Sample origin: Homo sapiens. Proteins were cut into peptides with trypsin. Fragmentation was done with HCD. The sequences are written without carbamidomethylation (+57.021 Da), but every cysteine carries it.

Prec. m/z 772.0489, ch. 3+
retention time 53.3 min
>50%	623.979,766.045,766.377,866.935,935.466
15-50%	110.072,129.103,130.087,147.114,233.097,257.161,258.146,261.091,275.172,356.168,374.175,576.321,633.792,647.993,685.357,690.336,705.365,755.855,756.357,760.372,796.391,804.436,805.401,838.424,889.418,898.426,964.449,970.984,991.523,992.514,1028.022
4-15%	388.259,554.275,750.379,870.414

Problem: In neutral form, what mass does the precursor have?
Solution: Applying (m/z − 1.00728) × 3 yields 2313.125 Da.

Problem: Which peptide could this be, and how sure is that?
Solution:
1. EMLAHGGGREPMLMVEGMLQK [99%]

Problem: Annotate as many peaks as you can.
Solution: 766.377 = p-17^3 | 866.935 = y16^2 | 935.466 = y8 | 766.045 = p-18^3 | 898.426 = b17^2 | 110.072 = H immonium | 261.091 = b2 | 147.114 = y1 | 970.984 = y18^2 | 705.365 = y6 | 756.357 = b14^2 M+1 | 685.357 = y19^3 | 889.418 = b17-18^2 | 690.336 = b13^2 | 258.146 = y2-17 | 129.103 = y1-18 | 233.097 = a2 | 356.168 = b3-18 | 755.855 = b14^2 | 805.401 = b15^2 | 838.424 = y15^2 | 130.087 = y1-17 | 576.321 = y5 | 633.792 = b12^2 | 374.175 = b3 | 257.161 = y2-18 | 796.391 = b15-18^2 | 275.172 = y2 | 804.436 = y7 | 388.259 = y3